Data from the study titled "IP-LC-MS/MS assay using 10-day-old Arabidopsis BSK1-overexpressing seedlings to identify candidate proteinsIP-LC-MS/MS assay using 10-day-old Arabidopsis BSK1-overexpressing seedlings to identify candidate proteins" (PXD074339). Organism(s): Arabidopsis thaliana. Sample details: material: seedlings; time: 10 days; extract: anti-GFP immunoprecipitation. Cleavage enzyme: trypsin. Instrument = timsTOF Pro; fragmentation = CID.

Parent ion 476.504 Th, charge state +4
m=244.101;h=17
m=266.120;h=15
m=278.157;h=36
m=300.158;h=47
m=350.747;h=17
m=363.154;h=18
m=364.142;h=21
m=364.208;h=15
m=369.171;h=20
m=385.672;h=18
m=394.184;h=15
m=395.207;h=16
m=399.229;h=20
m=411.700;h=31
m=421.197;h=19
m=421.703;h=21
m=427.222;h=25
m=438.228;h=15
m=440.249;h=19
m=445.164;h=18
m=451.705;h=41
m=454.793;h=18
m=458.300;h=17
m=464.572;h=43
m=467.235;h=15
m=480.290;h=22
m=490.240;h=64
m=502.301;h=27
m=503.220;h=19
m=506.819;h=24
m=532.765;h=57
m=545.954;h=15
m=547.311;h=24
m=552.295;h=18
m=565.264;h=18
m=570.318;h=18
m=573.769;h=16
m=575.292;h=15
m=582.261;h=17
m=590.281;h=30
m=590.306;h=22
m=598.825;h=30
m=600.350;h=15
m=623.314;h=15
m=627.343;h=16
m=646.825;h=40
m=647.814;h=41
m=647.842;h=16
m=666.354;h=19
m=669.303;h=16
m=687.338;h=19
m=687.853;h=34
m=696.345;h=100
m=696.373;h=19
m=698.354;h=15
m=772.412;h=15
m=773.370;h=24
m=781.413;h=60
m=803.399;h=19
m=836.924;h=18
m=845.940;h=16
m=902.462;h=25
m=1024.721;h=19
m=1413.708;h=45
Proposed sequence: LVEGLVLDHGSRHPDMK (50%); alternatively LVEGIVLDHGSRHPDMK (50%)
Leucine and isoleucine cannot be told apart here.
Measured neutral mass: 1901.987 Da
Interpreted peaks under the best match: 278.157 [y2], 300.158 [int EGL], 399.229 [b4], 438.228 [int HGSR], 464.572 [y12^3], 490.240 [y4], 532.765 [y9^2], 590.281 [y10^2], 646.825 [y11^2], 687.338 [y12-18^2], 687.853 [y12-17^2], 696.345 [y12^2], 772.412 [y14-18^2], 781.413 [y14^2], 836.924 [y15-18^2], 845.940 [y15^2]